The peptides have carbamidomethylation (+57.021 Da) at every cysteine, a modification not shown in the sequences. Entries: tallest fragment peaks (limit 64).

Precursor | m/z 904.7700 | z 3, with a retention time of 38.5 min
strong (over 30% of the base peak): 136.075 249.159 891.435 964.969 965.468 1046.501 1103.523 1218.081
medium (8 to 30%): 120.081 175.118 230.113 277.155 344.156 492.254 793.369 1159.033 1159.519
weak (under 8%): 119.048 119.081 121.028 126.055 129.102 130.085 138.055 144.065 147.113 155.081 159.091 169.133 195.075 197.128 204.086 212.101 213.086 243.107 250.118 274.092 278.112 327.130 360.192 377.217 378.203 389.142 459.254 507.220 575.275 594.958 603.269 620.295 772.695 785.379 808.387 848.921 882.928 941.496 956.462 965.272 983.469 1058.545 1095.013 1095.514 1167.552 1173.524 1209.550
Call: YITQNYFPVGTVVEYECRPGYR at M+1 - 90%
Calculated mass: 2710.2850 Da | Cleavages seen: 10 of 21 | Species: Homo sapiens
Fragment ions:
175.118	y1
492.254	y4
808.387	y6
793.369	y13²⁺
891.435	y15²⁺
964.969	y16²⁺
1046.501	y17²⁺
1103.523	y18²⁺
1167.552	y19²⁺
1218.081	y20²⁺
277.155	b2
378.203	b3
620.295	b5
882.928	y15-NH3²⁺
956.462	y16-NH3²⁺
1095.013	y18-NH3²⁺
1209.550	y20-NH3²⁺
360.192	b3-H2O
603.269	b5-NH3
249.159	a2
155.081	int PG
169.133	int PV-CO
197.128	int PV
212.101	int TQ-H2O
230.113	int TQ
243.107	int QN
250.118	int NY-CO
278.112	int NY
344.156	int TQN
507.220	int TQNY
120.081	imm(F)
136.075	imm(Y)
965.468	y16²⁺ 13C
1095.514	y18-NH3²⁺ 13C

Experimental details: Sample species: Homo sapiens. Experimental condition: material: urine; clinical group: healthy; extract: protein fraction (ultrafiltration retentate, digested); fraction: fraction 6; method: LC-MS/MS, Q Exactive. Fragmentation mode: HCD.